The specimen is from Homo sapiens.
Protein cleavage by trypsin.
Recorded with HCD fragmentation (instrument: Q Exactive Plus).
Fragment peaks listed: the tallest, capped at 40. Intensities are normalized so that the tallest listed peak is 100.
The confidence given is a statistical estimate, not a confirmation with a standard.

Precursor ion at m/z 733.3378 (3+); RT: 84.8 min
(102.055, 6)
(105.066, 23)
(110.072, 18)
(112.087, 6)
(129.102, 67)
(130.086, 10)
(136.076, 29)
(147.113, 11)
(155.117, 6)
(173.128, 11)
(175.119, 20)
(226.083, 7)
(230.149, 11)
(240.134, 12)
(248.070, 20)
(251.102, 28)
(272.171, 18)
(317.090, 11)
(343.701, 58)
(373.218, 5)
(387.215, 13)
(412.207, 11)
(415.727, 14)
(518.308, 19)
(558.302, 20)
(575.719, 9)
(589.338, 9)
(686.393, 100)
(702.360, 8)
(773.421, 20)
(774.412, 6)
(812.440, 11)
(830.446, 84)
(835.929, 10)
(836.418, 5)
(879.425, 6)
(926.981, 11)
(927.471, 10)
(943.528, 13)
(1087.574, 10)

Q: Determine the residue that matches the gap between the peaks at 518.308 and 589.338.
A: The step is 71.030; alanine (A) has residue mass 71.037 and matches it.

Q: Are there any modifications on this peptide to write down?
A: The answer is yes: carbamidomethylation on C2 and phosphorylation on S3.

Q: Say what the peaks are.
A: y1 +K at 147.113; y4 +SQR at 518.308; y5 +A at 589.338; y6 +P at 686.393; y6^2 at 343.701; y7 +S at 773.421; y7^2 at 387.215; y8 +G at 830.446; y8^2 at 415.727; y9 +L at 943.528; y11 +GS at 1087.574; y17^2 at 835.929; b2 +SC(+57.02) at 248.070; y1-H2O at 129.102; y1-NH3 at 130.086; y8-H2O at 812.440; y19-H3PO4^2 at 926.981; b3-H3PO4 at 317.090; b11-H2O^2 at 575.719; immonium R-NH3 at 112.087

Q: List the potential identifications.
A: SC(+57.02)S(+79.97)IDRSPGAGSLGSPASQRK
ID confidence: probable, 85%
Runners-up: SC(+57.02)SIDRS(+79.97)PGAGSLGSPASQRK [outside chance, 15%]

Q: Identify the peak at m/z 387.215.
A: m/z 387.215 is y7^2: the last 7 residues (SPASQRK), charge 2+.

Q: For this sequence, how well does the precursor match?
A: Theoretical m/z = 733.3388, thus error = -1.4 ppm.

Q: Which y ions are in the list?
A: y1, y4, y5, y6, y7, y8, y9, y11 and y17.